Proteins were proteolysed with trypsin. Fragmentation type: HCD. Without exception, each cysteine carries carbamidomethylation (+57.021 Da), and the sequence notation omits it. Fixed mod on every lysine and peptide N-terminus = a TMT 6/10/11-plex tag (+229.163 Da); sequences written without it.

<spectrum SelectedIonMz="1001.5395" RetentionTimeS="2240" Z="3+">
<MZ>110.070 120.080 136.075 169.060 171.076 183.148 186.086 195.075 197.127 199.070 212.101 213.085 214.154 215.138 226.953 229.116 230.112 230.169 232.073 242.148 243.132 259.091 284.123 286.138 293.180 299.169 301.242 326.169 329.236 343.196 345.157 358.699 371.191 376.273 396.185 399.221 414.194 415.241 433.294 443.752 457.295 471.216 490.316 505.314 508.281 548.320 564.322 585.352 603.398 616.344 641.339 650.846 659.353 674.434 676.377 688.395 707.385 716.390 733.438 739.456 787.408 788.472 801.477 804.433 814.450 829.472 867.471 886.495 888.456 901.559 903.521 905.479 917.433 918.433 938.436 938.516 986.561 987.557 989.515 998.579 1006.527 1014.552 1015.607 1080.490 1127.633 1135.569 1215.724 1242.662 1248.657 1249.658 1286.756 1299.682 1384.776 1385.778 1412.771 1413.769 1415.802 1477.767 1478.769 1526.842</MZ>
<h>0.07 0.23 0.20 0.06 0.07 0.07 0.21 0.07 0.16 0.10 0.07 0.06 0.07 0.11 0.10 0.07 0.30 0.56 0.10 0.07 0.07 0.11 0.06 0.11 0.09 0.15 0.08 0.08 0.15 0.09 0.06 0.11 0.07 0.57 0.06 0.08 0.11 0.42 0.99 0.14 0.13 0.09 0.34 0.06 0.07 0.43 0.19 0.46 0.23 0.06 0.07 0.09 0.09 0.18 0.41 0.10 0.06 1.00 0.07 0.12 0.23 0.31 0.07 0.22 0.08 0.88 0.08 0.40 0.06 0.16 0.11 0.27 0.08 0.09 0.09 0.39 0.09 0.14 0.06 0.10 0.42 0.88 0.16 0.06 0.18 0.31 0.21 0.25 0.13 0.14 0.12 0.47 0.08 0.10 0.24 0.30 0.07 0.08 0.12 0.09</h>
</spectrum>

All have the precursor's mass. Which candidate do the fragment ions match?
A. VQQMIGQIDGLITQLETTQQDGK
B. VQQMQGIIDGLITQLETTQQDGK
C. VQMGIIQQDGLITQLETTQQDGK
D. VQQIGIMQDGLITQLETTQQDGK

Answer: A (VQQMIGQIDGLITQLETTQQDGK). Tally of matched b and y ions: 21 for A, 19 for B, 16 for C and 17 for D.

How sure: 99%
Peak assignments:
- 376.273: y1
- 433.294: y2
- 548.320: y3
- 676.377: y4
- 804.433: y5
- 905.479: y6
- 1006.527: y7
- 1135.569: y8
- 1248.657: y9
- 1477.767: y11
- 329.236: b1
- 457.295: b2
- 585.352: b3
- 716.390: b4
- 829.472: b5
- 886.495: b6
- 1014.552: b7
- 1127.633: b8
- 1242.662: b9
- 1299.682: b10
- 1412.771: b11
- 659.353: y4-17
- 787.408: y5-17
- 888.456: y6-17
- 301.242: a1
- 688.395: a4
- 801.477: a5
- 986.561: a7
- 1384.776: a11
- 186.086: internal-GQ
- 197.127: internal-IT-18
- 212.101: internal-TQ-18
- 214.154: internal-QI-28
- 215.138: internal-IT
- 229.116: internal-ID
- 230.112: internal-TQ
- 242.148: internal-QI
- 243.132: internal-LE
- 286.138: internal-IDG
- 299.169: internal-IGQ
- 343.196: internal-ITQ
- 371.191: internal-QLE
- 399.221: internal-IDGL
- 414.194: internal-GQID
- 230.169: tag ion
- 1249.658: y9+i
- 1385.778: a11+i
- 1413.769: b11+i
- 1478.769: y11+i